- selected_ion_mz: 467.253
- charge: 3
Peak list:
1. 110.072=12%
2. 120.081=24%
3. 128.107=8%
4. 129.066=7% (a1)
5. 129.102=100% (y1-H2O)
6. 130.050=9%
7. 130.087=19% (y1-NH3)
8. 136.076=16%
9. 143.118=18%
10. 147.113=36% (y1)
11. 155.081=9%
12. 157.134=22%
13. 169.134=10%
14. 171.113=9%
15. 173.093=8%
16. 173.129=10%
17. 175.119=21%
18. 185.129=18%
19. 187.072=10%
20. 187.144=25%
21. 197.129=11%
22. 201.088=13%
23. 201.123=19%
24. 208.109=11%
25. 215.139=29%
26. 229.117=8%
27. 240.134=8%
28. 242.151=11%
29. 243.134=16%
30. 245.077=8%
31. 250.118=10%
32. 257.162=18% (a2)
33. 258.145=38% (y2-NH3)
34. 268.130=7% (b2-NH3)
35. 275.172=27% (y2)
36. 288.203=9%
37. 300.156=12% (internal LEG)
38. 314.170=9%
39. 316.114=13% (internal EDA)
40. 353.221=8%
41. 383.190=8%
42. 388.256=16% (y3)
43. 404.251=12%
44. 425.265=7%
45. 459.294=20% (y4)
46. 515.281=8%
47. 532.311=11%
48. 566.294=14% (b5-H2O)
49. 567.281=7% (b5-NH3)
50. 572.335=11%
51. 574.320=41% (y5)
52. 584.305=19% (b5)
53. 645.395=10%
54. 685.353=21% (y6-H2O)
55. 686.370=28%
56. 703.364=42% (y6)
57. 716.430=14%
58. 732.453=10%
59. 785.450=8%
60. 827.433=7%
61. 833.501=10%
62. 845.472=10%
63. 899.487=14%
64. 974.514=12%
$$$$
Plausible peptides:
  [Acetyl]-NKLEGLEDALQK (90%)
Chemical formula: C60H102N16O22
Monoisotopic mass: 1398.7355 Da
Matched intensity: 44%
Cleavages seen: 7 of 11
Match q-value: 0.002
Stretches of unproven order: N1-G5

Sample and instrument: Sample origin: Homo sapiens. The study asks how the expression level of the dominant keratin 14 R125P mutation, which causes epidermolysis bullosa simplex, reshapes the adhesome and matrisome. Integrin adhesion complexes were isolated from isogenic human keratinocyte lines expressing defined ratios of wild-type and mutant K14 and quantified by label-free spectral-count proteomics. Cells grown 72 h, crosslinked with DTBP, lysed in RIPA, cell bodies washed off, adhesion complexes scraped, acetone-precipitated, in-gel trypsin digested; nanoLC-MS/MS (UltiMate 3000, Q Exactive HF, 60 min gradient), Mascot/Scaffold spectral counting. Recorded for this sample: material: integrin adhesion complexes from keratinocytes; time: 72 h culture; extract: DTBP-crosslinked integrin adhesion complex isolation, in-gel trypsin digestion. Proteins were subjected to digestion with trypsin. Instrument = Q Exactive HF.